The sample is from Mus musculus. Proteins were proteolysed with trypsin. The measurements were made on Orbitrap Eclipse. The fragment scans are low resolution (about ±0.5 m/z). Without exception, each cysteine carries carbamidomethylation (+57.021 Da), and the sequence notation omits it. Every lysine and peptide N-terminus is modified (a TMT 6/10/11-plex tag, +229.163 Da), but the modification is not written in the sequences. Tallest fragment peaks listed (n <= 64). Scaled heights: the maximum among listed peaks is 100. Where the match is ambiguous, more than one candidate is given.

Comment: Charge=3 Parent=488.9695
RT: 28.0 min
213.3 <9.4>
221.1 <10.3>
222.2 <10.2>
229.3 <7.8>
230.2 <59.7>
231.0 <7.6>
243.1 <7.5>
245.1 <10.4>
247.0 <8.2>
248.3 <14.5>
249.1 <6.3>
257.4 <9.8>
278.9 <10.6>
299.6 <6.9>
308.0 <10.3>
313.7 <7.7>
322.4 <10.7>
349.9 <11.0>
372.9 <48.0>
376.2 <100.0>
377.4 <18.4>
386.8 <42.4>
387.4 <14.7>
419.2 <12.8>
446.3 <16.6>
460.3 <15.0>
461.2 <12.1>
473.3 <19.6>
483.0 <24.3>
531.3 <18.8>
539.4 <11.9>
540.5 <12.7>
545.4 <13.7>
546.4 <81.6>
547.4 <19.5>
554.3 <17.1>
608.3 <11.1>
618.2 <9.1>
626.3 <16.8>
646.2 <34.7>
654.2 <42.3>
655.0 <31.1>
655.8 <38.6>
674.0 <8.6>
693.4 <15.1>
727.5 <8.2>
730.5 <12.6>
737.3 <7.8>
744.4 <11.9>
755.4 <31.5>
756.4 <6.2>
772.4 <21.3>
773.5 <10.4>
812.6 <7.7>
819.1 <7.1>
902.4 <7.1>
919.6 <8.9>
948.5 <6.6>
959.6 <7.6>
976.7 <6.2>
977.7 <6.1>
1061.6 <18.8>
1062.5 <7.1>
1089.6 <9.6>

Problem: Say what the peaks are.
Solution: y1 at 376.2; y2 2+ at 245.1; y3 at 546.4; y4 at 693.4; y8 2+ at 540.5; b2 2+ at 243.1; b3 2+ at 278.9; b4 2+ at 322.4; b5 at 772.4; b5 2+ at 386.8; b6 at 919.6; b6 2+ at 460.3; b7 at 976.7; b8 at 1089.6; b8 2+ at 545.4; y6-H2O 2+ at 446.3; y8-H2O 2+ at 531.3; b3-NH3 at 539.4; b7-NH3 at 959.6; y8-H2O or a8 at 1061.6; prec-H2O 3+ at 483.0; y1 13C at 377.4; y3 13C at 547.4; b5 13C at 773.5

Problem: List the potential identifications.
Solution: RVASEFGLK, very high